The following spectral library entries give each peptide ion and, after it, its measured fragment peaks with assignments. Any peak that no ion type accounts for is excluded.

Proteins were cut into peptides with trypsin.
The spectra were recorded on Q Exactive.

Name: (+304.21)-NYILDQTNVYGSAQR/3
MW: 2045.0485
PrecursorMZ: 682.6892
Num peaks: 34
101.071 15 imm(Q)
112.087 9 imm(R-NH3)
136.075 60 imm(Y)
158.092 11 y1-NH3
175.119 49 y1
186.123 9 int(NV-CO)
198.087 4 int(TN-H2O)
200.103 7 int(AQ)
201.123 8 int(LD-CO)
214.119 3 int(NV)
216.098 13 int(TN)
221.090 3 int(YG)
229.118 11 int(LD)
244.092 16 int(DQ)
286.150 12 y2-NH3
303.178 7 y2
357.183 4 y3-NH3
374.215 3 y3
419.249 58 b1
461.247 9 y4
501.241 4 y5-NH3
518.267 51 y5
554.318 32 a2
582.313 100 b2
664.304 7 y6-NH3
667.402 12 a3
695.397 60 b3
780.390 20 y7
808.477 29 b4
894.444 24 y8
923.509 20 b5
995.490 15 y9
1051.562 8 b6
1106.515 8 y10-NH3
P(correct): 99%

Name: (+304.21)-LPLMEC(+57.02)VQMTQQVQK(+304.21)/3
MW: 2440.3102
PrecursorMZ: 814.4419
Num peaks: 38
101.071 18 imm(Q)
102.055 3 imm(E)
104.053 13 imm(M)
133.043 13 imm(C(cam))
183.148 6 int(PL-CO)
211.143 7 int(PL)
228.133 7 int(VQ)
230.112 9 int(TQ)
232.110 8 int(C(+57.02)V-CO)
257.124 2 int(QQ)
260.105 7 int(C(+57.02)V)
261.089 2 int(ME)
305.208 19 tag ion
358.171 3 int(TQQ)
388.163 5 int(C(+57.02)VQ)
390.297 8 a1
418.291 100 b1
421.120 3 int(MEC(+57.02))
451.313 39 y1
489.207 2 int(QMTQ)
561.361 6 y2-H2O
562.347 22 y2-NH3
579.370 27 y2
600.429 3 a3
628.427 24 b3
631.248 5 int(PLMEC(+57.02))
678.440 23 y3
730.323 5 int(PLMEC(+57.02)V)
759.472 9 b4
789.459 2 y4-NH3
806.502 12 y4
888.510 12 b5
917.535 2 y5-NH3
934.552 5 y5
1048.543 12 b6
1147.595 9 b7
1166.624 6 y7
1275.655 6 b8
P(correct): 99%

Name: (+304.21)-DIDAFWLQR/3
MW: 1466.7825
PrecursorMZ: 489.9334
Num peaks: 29
101.071 6 imm(Q)
112.086 5 imm(R-NH3)
158.092 5 y1-NH3
159.091 76 imm(W)
175.118 51 y1
201.122 5 int(ID-CO)
229.117 9 int(ID)
242.149 5 int(LQ)
272.174 6 int(WL-CO)
286.149 17 y2-NH3
293.158 9 y4-NH3^2
300.170 2 int(WL)
303.176 20 y2
306.159 6 int(FW-CO)
334.152 6 int(FW)
399.235 6 y3-NH3
405.189 2 int(AFW)
416.260 47 y3
420.234 100 b1
505.323 6 a2
533.317 16 b2
585.314 6 y4-NH3
602.339 57 y4
648.343 75 b3
719.382 31 b4
749.406 18 y5
820.444 12 y6
866.457 8 b5
935.466 5 y7
P(correct): 99%

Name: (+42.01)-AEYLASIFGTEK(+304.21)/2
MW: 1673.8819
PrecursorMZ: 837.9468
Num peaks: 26
102.055 12 imm(E)
136.076 70 imm(Y)
243.097 62 b2
249.158 2 int(YL-CO)
254.148 2 int(LAS-H2O)
272.161 1 int(LAS)
277.153 5 int(YL)
293.113 2 int(EY)
305.208 4 tag ion
348.189 2 int(YLA)
378.165 28 a3
388.148 4 b3-H2O
406.160 100 b3
451.315 17 y1
491.247 2 a4
519.244 45 b4
580.355 6 y2
590.282 12 b5
659.302 7 b6-H2O
681.400 6 y3
738.425 19 y4
867.479 4 y5-H2O
885.493 28 y5
998.578 4 y6
1085.604 6 y7
1156.641 6 y8
P(correct): 99%